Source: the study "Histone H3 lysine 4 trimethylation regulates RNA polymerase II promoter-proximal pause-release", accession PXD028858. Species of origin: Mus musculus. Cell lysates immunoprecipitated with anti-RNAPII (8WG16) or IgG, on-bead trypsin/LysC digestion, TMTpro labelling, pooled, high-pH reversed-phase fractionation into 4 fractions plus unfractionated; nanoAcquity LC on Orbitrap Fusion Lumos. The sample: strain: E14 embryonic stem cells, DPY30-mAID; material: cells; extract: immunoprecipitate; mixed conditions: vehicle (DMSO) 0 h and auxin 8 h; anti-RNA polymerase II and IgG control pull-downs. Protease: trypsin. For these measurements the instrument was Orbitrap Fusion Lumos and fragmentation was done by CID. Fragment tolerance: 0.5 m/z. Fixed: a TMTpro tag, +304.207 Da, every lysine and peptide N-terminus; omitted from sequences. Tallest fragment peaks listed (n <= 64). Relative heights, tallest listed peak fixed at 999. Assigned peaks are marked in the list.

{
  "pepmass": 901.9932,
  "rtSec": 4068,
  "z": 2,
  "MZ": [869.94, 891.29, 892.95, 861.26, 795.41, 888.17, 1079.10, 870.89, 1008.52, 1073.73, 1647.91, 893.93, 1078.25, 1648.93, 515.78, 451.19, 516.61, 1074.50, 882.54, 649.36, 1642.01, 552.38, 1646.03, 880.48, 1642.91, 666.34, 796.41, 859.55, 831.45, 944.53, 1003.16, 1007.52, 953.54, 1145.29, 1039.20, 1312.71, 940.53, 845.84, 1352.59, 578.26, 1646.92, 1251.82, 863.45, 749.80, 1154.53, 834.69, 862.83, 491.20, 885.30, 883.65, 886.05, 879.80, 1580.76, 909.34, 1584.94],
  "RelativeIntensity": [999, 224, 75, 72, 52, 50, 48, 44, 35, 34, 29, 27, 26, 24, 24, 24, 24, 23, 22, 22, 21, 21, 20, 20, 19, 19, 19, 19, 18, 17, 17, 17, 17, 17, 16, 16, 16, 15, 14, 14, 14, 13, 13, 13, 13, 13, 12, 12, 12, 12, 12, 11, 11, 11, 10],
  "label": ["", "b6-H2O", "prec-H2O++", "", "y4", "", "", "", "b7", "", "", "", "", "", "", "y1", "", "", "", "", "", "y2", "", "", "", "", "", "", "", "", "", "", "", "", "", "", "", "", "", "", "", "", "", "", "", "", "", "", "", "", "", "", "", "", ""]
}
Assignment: GESAM(ox)LVENTK
Estimated probability: 0.99
Could also be: none found
Calculated monoisotopic mass: 1801.9741 Da | Error: -1.2 ppm | Bond coverage: 3 of 10 | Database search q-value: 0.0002 | Source protein: Reticulon-4 (Rtn4, Q99P72) | Position in protein: 294-304 | Species: Mus musculus